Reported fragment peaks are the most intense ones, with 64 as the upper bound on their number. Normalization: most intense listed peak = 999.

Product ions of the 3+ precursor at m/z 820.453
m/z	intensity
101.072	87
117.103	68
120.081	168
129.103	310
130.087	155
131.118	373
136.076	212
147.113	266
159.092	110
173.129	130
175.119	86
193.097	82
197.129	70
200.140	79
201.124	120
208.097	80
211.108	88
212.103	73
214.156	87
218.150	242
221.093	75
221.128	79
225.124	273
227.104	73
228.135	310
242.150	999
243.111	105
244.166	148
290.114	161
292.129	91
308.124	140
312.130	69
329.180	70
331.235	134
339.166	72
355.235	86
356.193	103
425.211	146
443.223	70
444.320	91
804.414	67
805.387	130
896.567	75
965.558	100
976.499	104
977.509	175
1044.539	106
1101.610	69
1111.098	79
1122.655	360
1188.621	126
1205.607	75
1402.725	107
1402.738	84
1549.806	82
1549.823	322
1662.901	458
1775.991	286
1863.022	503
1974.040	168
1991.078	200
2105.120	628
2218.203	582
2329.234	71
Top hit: LQINQSIIFC[Carbamidomethyl]NSVNRVELLAK
Estimated probability: 99%
Modified residues: carbamidomethylation on C10; Formula: C108H183N31O32S; Calculated monoisotopic mass: 2458.3366 Da; Explained intensity: 63%; From protein: Probable eukaryotic initiation factor 4A (Tb10.70.3290, Q38BK1); Protein's organism: Trypanosoma brucei; Observed mass: 2458.337 Da; Residues the ladder does not order: L1-Q2, C10-E17
What each peak is:
101.072	87	imm Q
117.103	68	n/a
120.081	168	imm F
129.103	310	y1-18
130.087	155	y1-17
131.118	373	n/a
136.076	212	n/a
147.113	266	y1
159.092	110	n/a
173.129	130	n/a
175.119	86	n/a
193.097	82	n/a
197.129	70	n/a
200.140	79	y2-18
201.124	120	y2-17
208.097	80	n/a
211.108	88	n/a
212.103	73	n/a
214.156	87	a2
218.150	242	y2
221.093	75	n/a
221.128	79	n/a
225.124	273	b2-17
227.104	73	n/a
228.135	310	internal IN
242.150	999	b2
243.111	105	internal NQ
244.166	148	n/a
290.114	161	n/a
292.129	91	n/a
308.124	140	n/a
312.130	69	n/a
329.180	70	internal QSI
331.235	134	y3
339.166	72	n/a
355.235	86	b3
356.193	103	internal QIN
425.211	146	n/a
443.223	70	internal INQS
444.320	91	y4
804.414	67	n/a
805.387	130	n/a
896.567	75	n/a
965.558	100	n/a
976.499	104	n/a
977.509	175	n/a
1044.539	106	n/a
1101.610	69	n/a
1111.098	79	n/a
1122.655	360	n/a
1188.621	126	n/a
1205.607	75	n/a
1402.725	107	n/a
1402.738	84	y12
1549.806	82	n/a
1549.823	322	y13
1662.901	458	y14
1775.991	286	y15
1863.022	503	y16
1974.040	168	y17-17
1991.078	200	y17
2105.120	628	y18
2218.203	582	y19
2329.234	71	y20-17

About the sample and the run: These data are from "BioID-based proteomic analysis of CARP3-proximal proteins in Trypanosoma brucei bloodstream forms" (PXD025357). The specimen is from Trypanosoma brucei. Conditions of this sample: material: cells; time: bloodstream form. Proteins were digested with trypsin. Data acquired on Q Exactive. These are deconvoluted peaks, so an ion of higher charge, the precursor included, can appear at its 1+ m/z.